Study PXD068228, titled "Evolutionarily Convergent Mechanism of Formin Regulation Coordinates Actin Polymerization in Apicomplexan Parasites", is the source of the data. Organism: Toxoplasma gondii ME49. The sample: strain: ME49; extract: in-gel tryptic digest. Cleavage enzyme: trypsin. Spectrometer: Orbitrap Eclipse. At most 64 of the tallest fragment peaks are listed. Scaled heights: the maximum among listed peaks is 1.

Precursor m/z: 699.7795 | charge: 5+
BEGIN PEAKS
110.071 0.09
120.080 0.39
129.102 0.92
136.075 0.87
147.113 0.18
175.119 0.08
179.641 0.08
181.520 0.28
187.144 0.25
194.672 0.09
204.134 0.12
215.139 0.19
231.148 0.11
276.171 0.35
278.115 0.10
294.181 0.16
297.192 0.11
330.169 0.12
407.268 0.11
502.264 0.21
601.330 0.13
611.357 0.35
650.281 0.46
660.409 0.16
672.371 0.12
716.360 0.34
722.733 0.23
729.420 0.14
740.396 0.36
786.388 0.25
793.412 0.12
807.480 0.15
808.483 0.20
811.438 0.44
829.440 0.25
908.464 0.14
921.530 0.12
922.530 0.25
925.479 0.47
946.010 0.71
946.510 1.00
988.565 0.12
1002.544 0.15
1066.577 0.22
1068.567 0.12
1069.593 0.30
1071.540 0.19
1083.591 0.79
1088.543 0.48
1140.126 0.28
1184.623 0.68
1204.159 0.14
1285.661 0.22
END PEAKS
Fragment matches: 110.071: immonium H; 120.080: immonium F; 129.102: y1-H2O; 136.075: immonium Y; 147.113: y1; 204.134: y3²⁺; 276.171: b2; 278.115: int(YN); 294.181: y2; 297.192: int(KPA); 407.268: y3; 611.357: y5; 672.371: b12²⁺; 722.733: b20³⁺; 740.396: y6; 811.438: y7; 908.464: y8-NH3; 925.479: y8; 988.565: b18-H2O²⁺; 1083.591: b20²⁺; 1088.543: y9; 1140.126: b21²⁺; 1204.159: b22²⁺
Candidate: FKPAKVSPNINFLISHTVGDIQYNAEGFLFK (0.90)
Chemical formula: C165H248N40O44 | Calculated mass: 3493.8398 Da | Error: +6.1 ppm | Cleavages seen: 12 of 30 | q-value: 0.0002 | Protein match: Myosin-A (O00934) | Location: 572-602 | Taxon: Toxoplasma gondii | Order not fixed by the main ion series: F1-K2, P3-F12, L13-D20, G27-F28